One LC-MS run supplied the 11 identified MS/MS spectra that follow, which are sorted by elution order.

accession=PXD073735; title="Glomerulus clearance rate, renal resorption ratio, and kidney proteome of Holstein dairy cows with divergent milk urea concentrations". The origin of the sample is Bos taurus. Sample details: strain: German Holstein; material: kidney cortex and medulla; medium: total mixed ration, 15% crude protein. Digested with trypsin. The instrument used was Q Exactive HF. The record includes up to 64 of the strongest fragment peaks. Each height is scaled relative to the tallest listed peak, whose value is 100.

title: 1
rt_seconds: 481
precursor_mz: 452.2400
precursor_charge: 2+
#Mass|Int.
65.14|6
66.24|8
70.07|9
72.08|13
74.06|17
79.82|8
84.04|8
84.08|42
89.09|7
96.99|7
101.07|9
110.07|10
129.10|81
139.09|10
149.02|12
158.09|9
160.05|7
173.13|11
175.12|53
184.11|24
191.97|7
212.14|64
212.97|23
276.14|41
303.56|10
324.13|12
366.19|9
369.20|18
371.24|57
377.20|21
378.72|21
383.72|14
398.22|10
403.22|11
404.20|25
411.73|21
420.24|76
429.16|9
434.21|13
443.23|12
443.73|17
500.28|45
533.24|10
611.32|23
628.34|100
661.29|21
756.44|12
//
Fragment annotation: y1 = 175.12 | y3 = 371.24 | y4 = 500.28 | y5 = 628.34 | y6 = 756.44 | y6^2 = 378.72 | b2 = 276.14 | b3 = 404.20 | b4 = 533.24 | y1-NH3 = 158.09 | y5-NH3 = 611.32 | b2-CH4SO = 212.14 | prec-CH4SO^2 = 420.24 | prec-H2O^2 = 443.23 | prec-NH3^2 = 443.73 | imm(P) = 70.07 | imm(V) = 72.08 | imm(E-H2O) = 84.04 | imm(K-NH3) = 84.08 | imm(Q) = 101.07
Proposed sequence: M[+15.9949]KQEPVR - 99%
Error: +1.2 ppm | Intensity explained: 61%

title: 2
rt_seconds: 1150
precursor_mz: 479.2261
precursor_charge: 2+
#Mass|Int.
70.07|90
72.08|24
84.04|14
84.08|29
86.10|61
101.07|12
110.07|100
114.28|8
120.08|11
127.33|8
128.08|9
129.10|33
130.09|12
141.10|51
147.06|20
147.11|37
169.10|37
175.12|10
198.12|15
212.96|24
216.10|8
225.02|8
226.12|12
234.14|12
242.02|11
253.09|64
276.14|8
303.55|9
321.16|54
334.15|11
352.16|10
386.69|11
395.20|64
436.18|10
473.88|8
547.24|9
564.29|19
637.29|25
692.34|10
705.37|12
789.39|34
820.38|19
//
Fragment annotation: y1 = 147.11 | y2 = 321.16 | y3 = 436.18 | y6 = 705.37 | y7 = 820.38 | b2 = 253.09 | b3 = 352.16 | b6 = 637.29 | y1-H2O = 129.10 | y1-NH3 = 130.09 | b3-H2O = 334.15 | imm(V) = 72.08 | imm(K-NH3) = 84.08 | imm(L/I) = 86.10 | imm(H) = 110.07
Proposed sequence: HDVGLDC[+71.0371]K - 99%
Error: -1.0 ppm | Intensity explained: 49%

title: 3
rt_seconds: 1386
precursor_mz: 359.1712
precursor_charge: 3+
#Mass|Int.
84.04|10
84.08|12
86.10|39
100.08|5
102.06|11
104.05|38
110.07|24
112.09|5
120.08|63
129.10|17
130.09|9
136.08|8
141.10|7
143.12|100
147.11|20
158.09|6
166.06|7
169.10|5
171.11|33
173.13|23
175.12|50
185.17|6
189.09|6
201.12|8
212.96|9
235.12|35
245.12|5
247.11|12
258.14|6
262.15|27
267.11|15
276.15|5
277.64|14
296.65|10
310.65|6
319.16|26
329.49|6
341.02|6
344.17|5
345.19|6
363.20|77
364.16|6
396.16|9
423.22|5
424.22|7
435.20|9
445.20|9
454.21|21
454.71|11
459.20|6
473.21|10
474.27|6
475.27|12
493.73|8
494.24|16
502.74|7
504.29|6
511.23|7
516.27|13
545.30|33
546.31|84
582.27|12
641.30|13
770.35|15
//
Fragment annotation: y1 = 175.12 | y2 = 262.15 | y3 = 363.20 | y4 = 494.24 | y5 = 641.30 | y6 = 770.35 | y7^2 = 454.21 | y8^2 = 502.74 | b2 = 169.10 | b4 = 435.20 | b5 = 582.27 | y1-NH3 = 158.09 | y2-NH3 = 245.12 | y3-H2O = 345.19 | y7-H2O^2 = 445.20 | y8-H2O^2 = 493.73 | a2 = 141.10 | internal PHE = 364.16 | internal PHEF = 511.23 | imm(E-H2O) = 84.04 | imm(E) = 102.06 | imm(M) = 104.05 | imm(H) = 110.07 | imm(R-NH3) = 112.09 | imm(F) = 120.08
Proposed sequence: APHEFMTSR - 99%
Error: +0.1 ppm | Intensity explained: 41%

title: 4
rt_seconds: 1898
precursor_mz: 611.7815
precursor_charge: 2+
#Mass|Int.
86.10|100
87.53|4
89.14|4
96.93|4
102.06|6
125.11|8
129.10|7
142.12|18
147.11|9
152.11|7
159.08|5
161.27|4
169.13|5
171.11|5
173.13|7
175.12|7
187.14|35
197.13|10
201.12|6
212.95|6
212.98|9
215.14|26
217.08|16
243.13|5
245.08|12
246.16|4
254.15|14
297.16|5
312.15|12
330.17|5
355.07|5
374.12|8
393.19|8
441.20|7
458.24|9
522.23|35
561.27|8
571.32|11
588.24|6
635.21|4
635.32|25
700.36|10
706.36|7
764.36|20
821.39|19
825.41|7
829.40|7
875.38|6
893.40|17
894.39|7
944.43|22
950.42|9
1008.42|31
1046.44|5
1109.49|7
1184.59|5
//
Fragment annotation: y1 = 175.12 | y2 = 246.16 | y3 = 393.19 | y4 = 522.23 | y5 = 635.32 | y6 = 764.36 | y7 = 893.40 | y8 = 1008.42 | y9 = 1109.49 | b2 = 215.14 | b3 = 330.17 | y4-CH4SO = 458.24 | y5-CH4SO = 571.32 | y6-CH4SO = 700.36 | y7-CH4SO = 829.40 | y7-H2O = 875.38 | y8-CH4SO = 944.43 | b2-H2O = 197.13 | b3-H2O = 312.15 | b4-H2O = 441.20 | a2 = 187.14 | internal TD = 217.08 | internal EI = 243.13 | internal DE = 245.08 | internal DEE = 374.12 | imm(L/I) = 86.10 | imm(E) = 102.06
Proposed sequence: LTDEEIEM[+15.9949]AR - 90%
Error: -5.1 ppm | Intensity explained: 69%

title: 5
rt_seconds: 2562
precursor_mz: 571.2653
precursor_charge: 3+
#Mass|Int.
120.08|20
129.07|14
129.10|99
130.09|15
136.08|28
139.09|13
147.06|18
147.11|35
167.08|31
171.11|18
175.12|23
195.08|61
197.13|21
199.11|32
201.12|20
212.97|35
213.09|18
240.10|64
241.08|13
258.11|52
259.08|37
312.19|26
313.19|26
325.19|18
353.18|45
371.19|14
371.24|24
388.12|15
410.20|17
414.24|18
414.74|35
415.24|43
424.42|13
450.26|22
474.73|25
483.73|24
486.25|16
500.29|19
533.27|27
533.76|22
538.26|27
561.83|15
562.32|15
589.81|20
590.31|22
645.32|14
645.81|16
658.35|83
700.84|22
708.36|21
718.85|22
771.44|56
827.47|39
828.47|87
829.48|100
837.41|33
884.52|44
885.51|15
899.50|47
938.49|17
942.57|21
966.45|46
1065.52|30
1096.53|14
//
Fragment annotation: y1 = 175.12 | y5 = 708.36 | y6 = 837.41 | y7 = 966.45 | y7^2 = 483.73 | y8 = 1065.52 | y8^2 = 533.27 | y9^2 = 589.81 | y6-H2O^2 = 410.20 | y7-H2O^2 = 474.73 | y10-NH3^2 = 645.32 | b2-CH4SO = 213.09 | b2-H2O = 259.08 | b3-H2O = 388.12 | imm(F) = 120.08 | y9^2 iso1 = 590.31
Proposed sequence: EM[+15.9949]EQIVEEEEKFR - 99%
Error: -1.7 ppm | Intensity explained: 20%

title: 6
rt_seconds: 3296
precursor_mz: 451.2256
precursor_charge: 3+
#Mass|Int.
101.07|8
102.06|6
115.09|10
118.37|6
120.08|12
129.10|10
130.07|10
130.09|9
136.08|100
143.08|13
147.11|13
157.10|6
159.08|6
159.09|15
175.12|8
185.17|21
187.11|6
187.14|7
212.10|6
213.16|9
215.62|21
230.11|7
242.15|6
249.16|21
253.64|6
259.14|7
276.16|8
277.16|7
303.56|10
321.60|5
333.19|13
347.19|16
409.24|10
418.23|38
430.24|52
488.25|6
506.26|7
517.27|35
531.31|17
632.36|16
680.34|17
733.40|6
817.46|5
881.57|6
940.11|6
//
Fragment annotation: y1 = 175.12 | y3 = 333.19 | y4 = 430.24 | y4^2 = 215.62 | y5 = 517.27 | y5^2 = 259.14 | y6 = 680.34 | b2 = 213.16 | a2 = 185.17 | internal AS = 159.08 | imm(Y) = 136.08 | imm(W) = 159.09
Proposed sequence: VLDASWYSPGTR - 99%
Error: -1.4 ppm | Intensity explained: 48%

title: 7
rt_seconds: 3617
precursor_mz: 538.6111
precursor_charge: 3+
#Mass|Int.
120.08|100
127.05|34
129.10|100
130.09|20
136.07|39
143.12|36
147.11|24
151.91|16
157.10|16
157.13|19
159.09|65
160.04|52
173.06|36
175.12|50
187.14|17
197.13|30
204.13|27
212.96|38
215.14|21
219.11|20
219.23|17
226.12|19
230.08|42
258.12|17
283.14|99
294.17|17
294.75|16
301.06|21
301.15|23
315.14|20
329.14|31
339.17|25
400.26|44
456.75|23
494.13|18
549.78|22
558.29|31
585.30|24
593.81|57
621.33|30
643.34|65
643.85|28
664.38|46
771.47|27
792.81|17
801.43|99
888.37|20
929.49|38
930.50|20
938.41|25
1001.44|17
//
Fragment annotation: y1 = 175.12 | y5 = 664.38 | y6 = 801.43 | y7 = 929.49 | y8^2 = 558.29 | y9^2 = 593.81 | y10^2 = 643.34 | b2 = 173.06 | b3 = 230.08 | b4 = 329.14 | y7-NH3^2 = 456.75 | y8-NH3^2 = 549.78 | y9-NH3^2 = 585.30 | a4 = 301.15 | internal GV-CO = 129.10 | internal GV = 157.10 | internal AW = 258.12 | internal WQ = 315.14 | imm(F) = 120.08 | imm(W) = 159.09
Proposed sequence: GDGVVAWQHTQLFR - 99%
Error: +0.3 ppm | Intensity explained: 51%

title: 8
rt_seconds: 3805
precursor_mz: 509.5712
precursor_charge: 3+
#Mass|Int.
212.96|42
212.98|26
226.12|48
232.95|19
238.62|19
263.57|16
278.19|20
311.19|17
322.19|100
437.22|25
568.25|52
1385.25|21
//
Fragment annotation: y2 = 322.19 | y3 = 437.22 | y4 = 568.25
Proposed sequence: VDIM[+15.9949]ENQIMDFR - 90%
Error: +0.8 ppm | Intensity explained: 44%

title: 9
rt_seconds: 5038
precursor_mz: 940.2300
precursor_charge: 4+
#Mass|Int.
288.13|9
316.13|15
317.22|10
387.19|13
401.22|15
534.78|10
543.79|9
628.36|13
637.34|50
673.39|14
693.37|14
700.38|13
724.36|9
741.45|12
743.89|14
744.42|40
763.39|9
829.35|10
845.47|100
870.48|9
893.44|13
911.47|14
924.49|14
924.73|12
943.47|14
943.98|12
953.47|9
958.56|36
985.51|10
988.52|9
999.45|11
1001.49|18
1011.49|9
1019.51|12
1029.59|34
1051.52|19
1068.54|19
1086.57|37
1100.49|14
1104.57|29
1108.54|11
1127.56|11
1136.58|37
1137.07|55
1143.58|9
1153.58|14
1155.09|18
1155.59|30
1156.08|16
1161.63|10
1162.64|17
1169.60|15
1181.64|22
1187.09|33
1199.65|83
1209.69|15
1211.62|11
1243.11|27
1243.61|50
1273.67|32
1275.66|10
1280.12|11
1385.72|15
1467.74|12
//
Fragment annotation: y3 = 317.22 | y6 = 673.39 | y7 = 744.42 | y8 = 845.47 | y9 = 958.56 | y10 = 1029.59 | y12 = 1273.67 | y12^2 = 637.34 | y17^2 = 943.47 | y19^2 = 1051.52 | y21^2 = 1136.58 | y22^2 = 1187.09 | y23^2 = 1280.12 | b4 = 387.19 | b6 = 628.36 | b7 = 741.45 | b8 = 870.48 | b9 = 985.51 | b10 = 1086.57 | b10^2 = 543.79 | b11 = 1199.65 | b12 = 1385.72 | b12^2 = 693.37 | b13^2 = 743.89 | b21^2 = 1169.60 | b22^2 = 1243.11 | y12-CH4SO = 1209.69 | y19-CH4SO^2 = 1019.51 | y21-CH4SO^2 = 1104.57 | y21-H2O^2 = 1127.56 | y22-CH4SO^2 = 1155.09 | b10-H2O = 1068.54 | b10-H2O^2 = 534.78 | b11-H2O = 1181.64 | b14-H2O^2 = 763.39 | internal WT = 288.13 | internal PM[+15.9949]A = 316.13 | internal TLW = 401.22 | y22-CH4SO^2 iso1 = 1155.59 | b22^2 iso1 = 1243.61
Proposed sequence: LGSELKLEDTLWTGLTDTHVQM[+15.9949]PM[+15.9949]AITAENLAVK - 99%
Error: -1.2 ppm | Intensity explained: 75%

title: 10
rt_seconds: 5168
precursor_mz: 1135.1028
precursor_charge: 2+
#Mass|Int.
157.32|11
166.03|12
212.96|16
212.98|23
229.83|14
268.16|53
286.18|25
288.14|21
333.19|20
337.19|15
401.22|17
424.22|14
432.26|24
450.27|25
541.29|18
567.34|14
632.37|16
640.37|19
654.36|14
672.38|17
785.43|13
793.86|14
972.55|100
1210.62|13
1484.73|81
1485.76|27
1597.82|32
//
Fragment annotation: y2 = 333.19 | y3 = 432.26 | y5 = 632.37 | y9 = 972.55 | y13 = 1484.73 | y14 = 1597.82 | b3 = 286.18 | b6 = 672.38 | b3-H2O = 268.16 | b6-H2O = 654.36 | internal C[+71.0371]LI = 401.22 | internal PGSVTV = 541.29
Proposed sequence: ATLVC[+71.0371]LISDFYPGSVTVVWK - 90%
Error: +2.0 ppm | Intensity explained: 62%

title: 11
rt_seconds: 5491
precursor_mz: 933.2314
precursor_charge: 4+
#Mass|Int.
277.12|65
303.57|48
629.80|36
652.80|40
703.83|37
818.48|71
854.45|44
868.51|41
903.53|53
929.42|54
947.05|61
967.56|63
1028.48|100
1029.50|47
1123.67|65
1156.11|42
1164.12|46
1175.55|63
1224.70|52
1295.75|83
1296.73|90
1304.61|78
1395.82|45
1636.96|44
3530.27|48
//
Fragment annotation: y8 = 967.56 | y10 = 1123.67 | y11 = 1224.70 | y12 = 1295.75 | y15^2 = 818.48 | y17^2 = 903.53 | y18^2 = 947.05 | y22^2 = 1164.12 | b8 = 929.42 | b9 = 1028.48 | b10 = 1175.55 | b11 = 1304.61 | b11^2 = 652.80 | internal FE = 277.12
Proposed sequence: DLQEDKEAVFEVSDTMSAVLQVATGVISTLQIHR - 90%
Error: +0.9 ppm | Intensity explained: 63%